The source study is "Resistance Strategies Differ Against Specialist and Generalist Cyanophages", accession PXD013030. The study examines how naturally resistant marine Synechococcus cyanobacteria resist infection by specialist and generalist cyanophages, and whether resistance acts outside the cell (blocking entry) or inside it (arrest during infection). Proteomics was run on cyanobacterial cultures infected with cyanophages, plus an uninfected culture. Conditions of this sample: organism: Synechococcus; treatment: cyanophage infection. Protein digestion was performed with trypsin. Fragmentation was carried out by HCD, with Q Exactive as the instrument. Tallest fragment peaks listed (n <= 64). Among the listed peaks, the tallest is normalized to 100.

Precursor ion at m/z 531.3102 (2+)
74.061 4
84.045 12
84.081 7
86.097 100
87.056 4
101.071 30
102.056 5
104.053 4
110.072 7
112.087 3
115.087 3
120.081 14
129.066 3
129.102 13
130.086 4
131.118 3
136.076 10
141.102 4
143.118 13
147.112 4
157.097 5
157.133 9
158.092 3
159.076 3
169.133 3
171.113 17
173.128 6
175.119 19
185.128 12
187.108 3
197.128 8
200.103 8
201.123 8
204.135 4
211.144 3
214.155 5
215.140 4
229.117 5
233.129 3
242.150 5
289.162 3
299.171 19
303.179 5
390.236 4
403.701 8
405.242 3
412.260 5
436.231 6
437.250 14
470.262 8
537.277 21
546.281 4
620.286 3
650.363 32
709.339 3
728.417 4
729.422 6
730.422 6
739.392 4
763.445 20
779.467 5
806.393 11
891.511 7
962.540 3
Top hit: VAQIITFNR [99%]
Calculated mass: 1060.6029 Da | Mass error: +2.7 ppm | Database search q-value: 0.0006 | Residues whose order the peaks leave open: none
Peak annotations: 74.061 imm. T, 84.045 imm. Q-NH3, 86.097 imm. L/I, 87.056 imm. N, 101.071 imm. Q, 112.087 imm. R-NH3, 120.081 imm. F, 143.118 a2, 158.092 y1-NH3, 171.113 b2, 175.119 y1, 197.128 int(IT-H2O), 200.103 int(AQ), 214.155 int(QI-CO), 215.140 int(IT), 242.150 int(QI), 289.162 y2, 299.171 b3, 412.260 b4, 436.231 y3, 437.250 y7-H2O++, 537.277 y4, 650.363 y5, 763.445 y6, 891.511 y7, 962.540 y8